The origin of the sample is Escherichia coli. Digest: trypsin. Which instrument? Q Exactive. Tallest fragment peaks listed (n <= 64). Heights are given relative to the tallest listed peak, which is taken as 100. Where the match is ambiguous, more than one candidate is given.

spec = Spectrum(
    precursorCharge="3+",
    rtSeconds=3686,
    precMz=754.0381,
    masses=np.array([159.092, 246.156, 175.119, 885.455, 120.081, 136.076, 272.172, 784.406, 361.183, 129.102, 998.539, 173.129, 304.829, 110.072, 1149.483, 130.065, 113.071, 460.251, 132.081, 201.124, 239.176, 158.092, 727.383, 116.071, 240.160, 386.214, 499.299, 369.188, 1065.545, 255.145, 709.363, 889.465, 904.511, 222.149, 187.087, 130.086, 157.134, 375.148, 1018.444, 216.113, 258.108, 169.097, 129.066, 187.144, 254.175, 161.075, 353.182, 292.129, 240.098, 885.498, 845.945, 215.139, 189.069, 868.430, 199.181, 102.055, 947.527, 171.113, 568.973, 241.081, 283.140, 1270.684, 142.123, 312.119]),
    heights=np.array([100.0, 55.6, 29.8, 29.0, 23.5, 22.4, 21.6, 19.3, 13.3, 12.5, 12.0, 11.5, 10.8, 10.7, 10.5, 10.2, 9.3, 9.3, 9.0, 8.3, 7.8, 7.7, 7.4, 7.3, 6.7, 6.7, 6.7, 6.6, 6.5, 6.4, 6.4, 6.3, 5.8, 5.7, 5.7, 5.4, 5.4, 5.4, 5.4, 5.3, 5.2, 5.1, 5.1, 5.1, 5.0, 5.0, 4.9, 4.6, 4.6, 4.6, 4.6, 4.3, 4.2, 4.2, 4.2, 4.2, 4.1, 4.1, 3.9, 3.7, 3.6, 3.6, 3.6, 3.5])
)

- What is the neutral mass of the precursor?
  Using (m/z − 1.00728) × 3, the mass is 2259.092 Da.

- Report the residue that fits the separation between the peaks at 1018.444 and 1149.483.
  The gap comes to 131.039. The residue that fits is methionine (M), residue mass 131.040.

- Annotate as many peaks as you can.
  y1 +R = 175.119, y2 +P = 272.172, y3 +N = 386.214, y4 +L = 499.299, y6 +NN = 727.383, y7 +G = 784.406, y8 +T = 885.455, y9 +I = 998.539, b2 +GM = 189.069, b3 +W = 375.148, b8 = 1018.444, b9 +M = 1149.483, y1-NH3 = 158.092, y2-NH3 = 255.145, y3-NH3 = 369.188, y8-NH3 = 868.430, a2 = 161.075, internal IT-CO = 187.144, internal IT = 215.139, imm(W) = 159.092

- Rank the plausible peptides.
  GMWVDDKWMLITGNNLNPR 99%